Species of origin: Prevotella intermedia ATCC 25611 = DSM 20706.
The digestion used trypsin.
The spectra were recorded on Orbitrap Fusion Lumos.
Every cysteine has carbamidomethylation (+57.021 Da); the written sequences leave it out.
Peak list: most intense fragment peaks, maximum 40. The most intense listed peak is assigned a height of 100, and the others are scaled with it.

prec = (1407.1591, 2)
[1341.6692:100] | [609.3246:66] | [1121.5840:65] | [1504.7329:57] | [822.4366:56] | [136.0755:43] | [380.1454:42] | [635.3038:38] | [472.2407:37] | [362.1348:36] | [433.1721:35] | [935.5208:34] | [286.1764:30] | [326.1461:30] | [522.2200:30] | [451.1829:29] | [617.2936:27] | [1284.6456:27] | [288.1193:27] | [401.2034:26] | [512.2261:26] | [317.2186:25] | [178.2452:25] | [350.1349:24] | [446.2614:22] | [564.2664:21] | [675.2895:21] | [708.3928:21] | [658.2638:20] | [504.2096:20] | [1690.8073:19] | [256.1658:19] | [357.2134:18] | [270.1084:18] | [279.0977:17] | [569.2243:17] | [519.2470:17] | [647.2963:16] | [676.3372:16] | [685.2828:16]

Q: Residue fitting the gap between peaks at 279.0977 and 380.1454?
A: The match is threonine (T): gap 101.0477, residue mass 101.0477.

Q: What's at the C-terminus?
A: That is lysine (K).

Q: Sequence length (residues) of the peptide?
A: Its length is 24 residues.

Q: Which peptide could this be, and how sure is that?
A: YDTALAYPNNWYGYGEINVYEGLK
Est. probability: 0.99

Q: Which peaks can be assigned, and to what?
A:
y3: 317.2186
y4: 446.2614
y5: 609.3246
y6: 708.3928
y7: 822.4366
y8: 935.5208
y10: 1121.5840
y11: 1284.6456
y12: 1341.6692
y13: 1504.7329
y14: 1690.8073
b2: 279.0977
b3: 380.1454
b4: 451.1829
b5: 564.2664
b6: 635.3038
b3-H2O: 362.1348
b4-H2O: 433.1721
b6-H2O: 617.2936
int. ALA: 256.1658
int. DTA-H2O: 270.1084
int. TAL: 286.1764
int. DTA: 288.1193
int. PNN: 326.1461
int. YGE: 350.1349
int. TALA: 357.2134
int. DTAL: 401.2034
int. PNNW: 512.2261
int. PNNWY: 675.2895
Y immonium: 136.0755

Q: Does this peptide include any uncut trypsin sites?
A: None.

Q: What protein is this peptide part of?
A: Peptidase (CTM46_05020, A0A2D3LJR1), residues 624 to 647; number of other genes with the same peptide: 9.